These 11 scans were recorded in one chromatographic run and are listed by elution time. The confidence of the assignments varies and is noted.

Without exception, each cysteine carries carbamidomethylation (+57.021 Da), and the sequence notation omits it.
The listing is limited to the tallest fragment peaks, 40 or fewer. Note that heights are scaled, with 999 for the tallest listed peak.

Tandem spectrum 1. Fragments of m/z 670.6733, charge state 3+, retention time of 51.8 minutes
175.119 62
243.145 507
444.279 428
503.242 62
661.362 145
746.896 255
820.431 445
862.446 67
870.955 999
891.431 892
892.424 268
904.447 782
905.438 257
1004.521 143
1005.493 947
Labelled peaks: 175.119: y1, 904.447: y8, 1005.493: y9, 891.431: b8, 1004.521: b9, 243.145: y4-H2O++
Sequences that fit:
  VYVRDGSNITGSEQEAKR with an M+1 precursor, low, 60%

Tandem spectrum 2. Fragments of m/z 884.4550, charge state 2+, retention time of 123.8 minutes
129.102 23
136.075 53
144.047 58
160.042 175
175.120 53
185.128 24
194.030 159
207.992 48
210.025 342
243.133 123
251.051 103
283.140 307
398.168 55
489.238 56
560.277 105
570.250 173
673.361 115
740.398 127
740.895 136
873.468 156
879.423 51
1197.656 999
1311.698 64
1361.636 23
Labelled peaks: 175.120: y1, 489.238: y4, 560.277: y5, 673.361: y6, 873.468: y8, 1197.656: y11, 1311.698: y12, 740.398: y14++, 570.250: b6, 185.128: int(LA), 283.140: int(PAN), 398.168: int(DPAN), 740.895: y14++ iso1
Sequences that fit:
  TADPANPNLTVLAGEQR with an M+1 precursor, very high, 99%
Mods: none | Cleavages seen: 8 of 16

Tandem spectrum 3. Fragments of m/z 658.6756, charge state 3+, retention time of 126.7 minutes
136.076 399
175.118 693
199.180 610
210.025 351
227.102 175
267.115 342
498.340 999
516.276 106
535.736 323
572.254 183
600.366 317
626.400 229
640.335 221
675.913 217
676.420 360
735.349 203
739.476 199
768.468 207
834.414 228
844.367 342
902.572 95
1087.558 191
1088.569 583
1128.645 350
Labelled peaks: 175.118: y1, 498.340: y4, 626.400: y5, 739.476: y6, 1128.645: y9, 572.254: b4, 844.367: b7, 535.736: b9++, 227.102: int(PE), 136.076: Y immonium
Sequences that fit:
  RYHDQGSPEYLQPLLR with an M+2 precursor, high, 90%
Mods: none | Cleavages seen: 7 of 15

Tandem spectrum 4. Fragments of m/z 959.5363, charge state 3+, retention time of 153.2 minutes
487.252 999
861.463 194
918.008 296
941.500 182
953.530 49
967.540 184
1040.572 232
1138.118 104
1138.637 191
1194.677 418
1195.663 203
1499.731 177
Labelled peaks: 487.252: y4, 941.500: y9, 1040.572: y10, 861.463: b16++, 918.008: b17++, 967.540: b18++, 1138.118: b22++, 1194.677: b23++
Sequences that fit:
  ALVIDIRPAKEYSAGHIVGAVNIPQDK with an M+2 precursor, low, 60%

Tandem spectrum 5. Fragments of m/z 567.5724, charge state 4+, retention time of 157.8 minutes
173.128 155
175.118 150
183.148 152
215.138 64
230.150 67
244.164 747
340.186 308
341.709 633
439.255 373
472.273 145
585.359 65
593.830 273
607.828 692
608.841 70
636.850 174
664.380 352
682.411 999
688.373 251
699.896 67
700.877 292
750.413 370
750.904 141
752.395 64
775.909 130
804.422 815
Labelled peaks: 244.164: y2, 472.273: y4, 585.359: y5, 682.411: y6, 341.709: y6++, 230.150: b2, 607.828: b11++, 664.380: b12++, 699.896: b13++, 340.186: int(PIE), 439.255: int(PIEV)
Sequences that fit:
  TKVKNQVMDGLLAANPIEVPK with an M+2 precursor, high, 90%
Mods: none | Cleavages seen: 8 of 20

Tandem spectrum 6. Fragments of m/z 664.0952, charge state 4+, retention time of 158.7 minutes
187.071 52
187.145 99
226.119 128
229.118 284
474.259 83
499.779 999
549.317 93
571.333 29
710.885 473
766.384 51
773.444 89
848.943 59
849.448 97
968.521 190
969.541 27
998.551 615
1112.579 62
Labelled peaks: 571.333: y5, 968.521: y9, 710.885: y13++, 474.259: y13+++, 848.943: y15++, 849.448: y15++ iso1
Sequences that fit:
  QAPTSWSVVFEPQNLPDGKPNKGR with an M+1 precursor, low, 60%

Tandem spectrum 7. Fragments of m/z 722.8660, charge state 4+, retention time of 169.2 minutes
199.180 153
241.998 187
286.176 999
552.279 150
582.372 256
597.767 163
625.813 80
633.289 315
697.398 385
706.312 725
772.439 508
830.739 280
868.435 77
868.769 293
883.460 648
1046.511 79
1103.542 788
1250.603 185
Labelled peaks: 582.372: y5, 697.398: y6, 883.460: y8, 1046.511: y9, 1103.542: y10, 552.279: y10++, 1250.603: y11, 625.813: y11++, 830.739: y23+++, 868.435: y24+++, 286.176: b3
Sequences that fit:
  TAILGIDGKGEYATTFFGYGEN[Deamidated]GKIHK, high, 90%
Mods: deamidation on N22 | Cleavages seen: 8 of 26

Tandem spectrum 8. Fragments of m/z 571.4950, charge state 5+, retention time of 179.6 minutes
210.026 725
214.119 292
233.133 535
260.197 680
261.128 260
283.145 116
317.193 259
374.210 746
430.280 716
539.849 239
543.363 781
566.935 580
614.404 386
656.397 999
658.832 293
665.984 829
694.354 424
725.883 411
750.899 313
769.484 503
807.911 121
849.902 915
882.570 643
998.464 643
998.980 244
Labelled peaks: 317.193: y3, 430.280: y4, 543.363: y5, 614.404: y6, 849.902: b15++, 566.935: b15+++, 998.464: b18++, 665.984: b18+++
Sequences that fit:
  QAGQREDRYTHALGDPAEIEAILAAR with an M+2 precursor, low, 60%

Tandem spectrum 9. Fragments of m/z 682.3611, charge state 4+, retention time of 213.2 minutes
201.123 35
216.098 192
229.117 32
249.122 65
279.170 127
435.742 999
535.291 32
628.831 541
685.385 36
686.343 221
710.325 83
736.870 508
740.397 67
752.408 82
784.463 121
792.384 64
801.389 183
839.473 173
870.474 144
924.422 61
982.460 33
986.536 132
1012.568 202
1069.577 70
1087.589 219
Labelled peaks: 870.474: y7, 435.742: y7++, 628.831: y11++, 686.343: y12++, 736.870: y13++, 801.389: y14++, 216.098: b2, 685.385: b6, 784.463: b7, 1012.568: b9, 792.384: y14-H2O++, 201.123: int(LD-CO), 229.117: int(LD)
Sequences that fit:
  TNLDKLVIDLETN[Deamidated]GTLDPEEAIRR, high, 90%
Mods: deamidation on N13 | Cleavages seen: 9 of 23

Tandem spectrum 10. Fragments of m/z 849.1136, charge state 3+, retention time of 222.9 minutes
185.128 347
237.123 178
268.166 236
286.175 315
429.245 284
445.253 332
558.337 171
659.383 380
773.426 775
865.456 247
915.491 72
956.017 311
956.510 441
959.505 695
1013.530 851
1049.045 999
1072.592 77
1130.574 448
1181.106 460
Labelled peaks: 445.253: y4, 558.337: y5, 659.383: y6, 773.426: y7, 959.505: y8, 1072.592: y9, 956.017: y17++, 1013.530: y18++, 1049.045: y19++, 1130.574: y20++, 1181.106: y21++, 185.128: b2, 286.175: b3, 268.166: b3-H2O
Sequences that fit:
  ALTYAN[Deamidated]GRPSLQAELWNTIAQAR, high, 85%
  ALTYANGRPSLQ[Deamidated]AELWNTIAQAR, very low, 5%
Same sequence; the site is what is uncertain.
Mods: deamidation on N6 | Cleavages seen: 11 of 22

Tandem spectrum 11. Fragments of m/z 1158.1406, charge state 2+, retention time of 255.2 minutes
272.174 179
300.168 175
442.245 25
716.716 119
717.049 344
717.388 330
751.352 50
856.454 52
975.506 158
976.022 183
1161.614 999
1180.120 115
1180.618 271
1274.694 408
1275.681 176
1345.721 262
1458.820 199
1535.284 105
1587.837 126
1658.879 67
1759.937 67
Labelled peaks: 751.352: y6, 1161.614: y10, 1274.694: y11, 1345.721: y12, 1458.820: y13, 1587.837: y14, 1658.879: y15, 1759.937: y16, 300.168: b2, 856.454: b8, 272.174: a2
Sequences that fit:
  WLLAATAELALPTVISEQYPK with an M+1 precursor, high, 90%
Mods: none | Cleavages seen: 9 of 20

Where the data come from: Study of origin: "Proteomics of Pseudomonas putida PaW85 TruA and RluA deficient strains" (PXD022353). The biological source of the sample is Pseudomonas putida KT2440. Cleaved with trypsin. Instrument for these spectra: LTQ Orbitrap XL.